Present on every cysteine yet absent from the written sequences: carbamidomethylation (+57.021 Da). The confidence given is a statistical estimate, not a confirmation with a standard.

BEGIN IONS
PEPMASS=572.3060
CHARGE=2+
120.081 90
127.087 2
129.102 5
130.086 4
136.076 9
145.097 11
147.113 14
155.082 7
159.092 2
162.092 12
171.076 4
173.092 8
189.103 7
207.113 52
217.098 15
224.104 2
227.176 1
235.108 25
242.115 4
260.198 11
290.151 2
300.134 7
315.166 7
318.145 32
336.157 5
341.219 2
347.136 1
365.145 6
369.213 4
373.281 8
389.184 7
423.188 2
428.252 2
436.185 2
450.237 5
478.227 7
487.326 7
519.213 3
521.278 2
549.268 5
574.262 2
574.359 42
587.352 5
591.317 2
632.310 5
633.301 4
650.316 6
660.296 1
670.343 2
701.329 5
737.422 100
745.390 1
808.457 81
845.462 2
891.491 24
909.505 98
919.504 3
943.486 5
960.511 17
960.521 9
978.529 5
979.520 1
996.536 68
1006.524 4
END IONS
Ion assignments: 737.422 y6; 909.505 y8; 120.081 F immonium; 808.457 y7; 996.536 y9; 207.113 a2; 574.359 y5; 318.145 b3-H2O; 235.108 b2; 891.491 y8-H2O; 217.098 b2-H2O; 147.113 y1; 260.198 y2; 145.097 TA-CO internal; 136.076 Y immonium; 173.092 TA internal; 373.281 y3; 487.326 y4; 478.227 YSNL internal; 315.166 SNL internal; 155.082 TA-H2O internal; 389.184 b4-H2O; 365.145 YSN internal; 978.529 y9-H2O; 129.102 y1-H2O; 336.157 b3; 130.086 y1-NH3; 369.213 y6++; 436.185 AYSN internal; 428.252 SNLL internal; 423.188 STAY internal; 341.219 NLL internal; 979.520 y9-NH3; 227.176 LL internal; 347.136 YSN-H2O internal
Match: FSTAYSNLLK
Confidence in the match: firm, 99%
Mods: none
Theoretical neutral mass: 1142.5972 Da
Matched intensity: 86%
Cleavages seen: 9 of 9
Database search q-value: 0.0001

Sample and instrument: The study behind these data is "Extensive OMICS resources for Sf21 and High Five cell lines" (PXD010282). The study's record names Spodoptera frugiperda and Trichoplusia ni. Cell pellets lysed by sonication in RapiGest, reduced/alkylated, TCA precipitated, LysC/trypsin digested, HLB desalted, offline high-pH RP fractionation into 10 pooled fractions; nanoLC-MS/MS DDA HCD on Orbitrap Fusion Lumos. The digestion used trypsin. Multiply charged fragments may be listed at their singly charged m/z, since the data were charge-deconvoluted.